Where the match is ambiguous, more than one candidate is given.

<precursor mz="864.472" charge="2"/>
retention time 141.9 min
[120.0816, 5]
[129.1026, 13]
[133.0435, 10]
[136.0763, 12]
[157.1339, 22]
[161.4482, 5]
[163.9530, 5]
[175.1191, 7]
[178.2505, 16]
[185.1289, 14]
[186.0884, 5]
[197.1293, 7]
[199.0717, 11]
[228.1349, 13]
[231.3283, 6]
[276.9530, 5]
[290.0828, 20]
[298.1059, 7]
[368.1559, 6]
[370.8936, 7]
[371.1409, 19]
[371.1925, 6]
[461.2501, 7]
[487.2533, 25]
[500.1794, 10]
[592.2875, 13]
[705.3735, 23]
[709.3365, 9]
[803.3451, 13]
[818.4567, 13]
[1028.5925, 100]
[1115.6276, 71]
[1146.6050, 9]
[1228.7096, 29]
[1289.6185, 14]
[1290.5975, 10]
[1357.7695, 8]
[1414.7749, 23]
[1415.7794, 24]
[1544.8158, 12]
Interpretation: AIEGELSPLIIMATNR
Probability correct: 0.99
Modified residues: none
Chemical formula: C75H130N20O24S
Matched intensity: 55%
Bond coverage: 11 of 15
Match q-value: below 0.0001
Protein's organism: Caenorhabditis elegans
Annotation:
[120.0816, 5] n/a
[129.1026, 13] n/a
[133.0435, 10] n/a
[136.0763, 12] n/a
[157.1339, 22] a2
[161.4482, 5] n/a
[163.9530, 5] n/a
[175.1191, 7] y1
[178.2505, 16] n/a
[185.1289, 14] b2
[186.0884, 5] n/a
[197.1293, 7] n/a
[199.0717, 11] n/a
[228.1349, 13] n/a
[231.3283, 6] n/a
[276.9530, 5] n/a
[290.0828, 20] n/a
[298.1059, 7] n/a
[368.1559, 6] n/a
[370.8936, 7] n/a
[371.1409, 19] n/a
[371.1925, 6] b4
[461.2501, 7] y4
[487.2533, 25] n/a
[500.1794, 10] n/a
[592.2875, 13] y5
[705.3735, 23] y6
[709.3365, 9] n/a
[803.3451, 13] n/a
[818.4567, 13] y7
[1028.5925, 100] y9
[1115.6276, 71] y10
[1146.6050, 9] n/a
[1228.7096, 29] y11
[1289.6185, 14] n/a
[1290.5975, 10] n/a
[1357.7695, 8] n/a
[1414.7749, 23] y13
[1415.7794, 24] y13 13C
[1544.8158, 12] n/a

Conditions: The sample was prepared from Caenorhabditis elegans. Digestion enzyme: trypsin. Mass spectrometer Orbitrap Fusion Lumos, fragmentation HCD.